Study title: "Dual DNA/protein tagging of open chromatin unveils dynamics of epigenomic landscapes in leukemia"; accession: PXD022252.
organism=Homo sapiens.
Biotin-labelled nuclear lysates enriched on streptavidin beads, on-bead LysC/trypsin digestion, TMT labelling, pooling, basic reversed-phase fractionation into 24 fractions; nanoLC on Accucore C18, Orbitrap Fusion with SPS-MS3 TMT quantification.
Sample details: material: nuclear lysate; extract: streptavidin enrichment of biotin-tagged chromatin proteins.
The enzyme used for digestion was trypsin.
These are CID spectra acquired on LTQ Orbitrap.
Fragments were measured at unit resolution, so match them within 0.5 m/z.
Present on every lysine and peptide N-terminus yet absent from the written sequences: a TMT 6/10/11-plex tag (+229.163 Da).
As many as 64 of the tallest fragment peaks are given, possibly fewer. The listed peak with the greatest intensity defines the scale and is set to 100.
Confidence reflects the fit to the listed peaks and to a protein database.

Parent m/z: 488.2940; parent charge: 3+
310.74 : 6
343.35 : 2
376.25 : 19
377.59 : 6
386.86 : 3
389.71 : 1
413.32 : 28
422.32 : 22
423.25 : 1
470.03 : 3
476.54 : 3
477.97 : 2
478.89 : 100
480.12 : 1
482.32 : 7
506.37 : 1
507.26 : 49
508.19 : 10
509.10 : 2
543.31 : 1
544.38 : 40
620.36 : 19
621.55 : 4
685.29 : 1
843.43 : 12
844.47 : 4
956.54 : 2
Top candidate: DIVQSAIMK
Confidence: very high
Not ruled out: none in contention
Molecular formula: C59[13C]8H117N13[15N]2O18S
Calculated mass: 1461.8631 Da
Mass error: -2.0 ppm
Explained intensity: 95%
Bond coverage: 5 of 8
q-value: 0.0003
Observed mass: 1461.860 Da
Residues whose order the peaks leave open: D1-Q4
Ions assigned:
| m/z | ion |
|---|---|
| 478.89 | b7^2 |
| 507.26 | y2 |
| 544.38 | b8^2 |
| 413.32 | b6-H2O^2 |
| 422.32 | b6^2 |
| 376.25 | y1 |
| 620.36 | y3 |
| 843.43 | b6 |
| 508.19 | y2+i |
| 482.32 | precursor-H2O^3 |
| 377.59 | b5-H2O^2 |
| 310.74 | y3^2 |
| 844.47 | b6+i |
| 621.55 | y3+i |
| 386.86 | b5^2 |
| 956.54 | b7 |
| 685.29 | b4 |